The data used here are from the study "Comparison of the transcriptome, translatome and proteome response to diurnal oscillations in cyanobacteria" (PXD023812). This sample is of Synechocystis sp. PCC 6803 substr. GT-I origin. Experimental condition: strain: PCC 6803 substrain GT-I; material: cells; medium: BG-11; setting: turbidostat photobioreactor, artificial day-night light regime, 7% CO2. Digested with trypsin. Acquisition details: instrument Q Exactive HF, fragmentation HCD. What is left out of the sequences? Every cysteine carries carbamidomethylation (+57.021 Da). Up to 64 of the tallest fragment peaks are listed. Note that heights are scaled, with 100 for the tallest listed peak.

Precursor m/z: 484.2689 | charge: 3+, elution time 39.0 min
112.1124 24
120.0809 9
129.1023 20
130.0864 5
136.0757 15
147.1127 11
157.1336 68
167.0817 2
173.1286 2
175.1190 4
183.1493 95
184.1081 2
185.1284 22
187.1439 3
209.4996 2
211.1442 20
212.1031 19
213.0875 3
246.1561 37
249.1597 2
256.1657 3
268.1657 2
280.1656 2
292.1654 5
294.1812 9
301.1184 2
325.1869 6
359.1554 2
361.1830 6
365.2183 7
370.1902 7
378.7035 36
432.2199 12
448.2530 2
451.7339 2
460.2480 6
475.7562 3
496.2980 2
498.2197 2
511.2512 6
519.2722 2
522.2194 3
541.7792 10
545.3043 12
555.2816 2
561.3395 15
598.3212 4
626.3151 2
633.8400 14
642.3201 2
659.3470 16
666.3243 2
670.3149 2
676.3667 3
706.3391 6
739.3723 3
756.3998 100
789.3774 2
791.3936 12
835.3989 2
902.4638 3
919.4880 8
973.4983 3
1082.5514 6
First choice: AIALYKDDPVAFK (0.99)
Precursor error: -1.3 ppm
Bond coverage: 10 of 12
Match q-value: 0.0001
From protein: Probable glycogen synthase 2 (glgA2, P72623)
Residues: 450-462
Organism: Synechocystis sp.
Precursor neutral mass: 1449.785 Da
Assignments: 147.1127 is y1, 294.1812 is y2, 365.2183 is y3, 561.3395 is y5, 676.3667 is y6, 791.3936 is y7, 919.4880 is y8, 460.2480 is y8^2, 1082.5514 is y9, 541.7792 is y9^2, 598.3212 is y10^2, 633.8400 is y11^2, 185.1284 is b2, 256.1657 is b3, 129.1023 is y1-H2O, 130.0864 is y1-NH3, 902.4638 is y8-NH3, 451.7339 is y8-NH3^2, 157.1336 is a2, 268.1657 is internal-PVA, 359.1554 is internal-KDD, 522.2194 is internal-YKDD, 120.0809 is imm F, 136.0757 is imm Y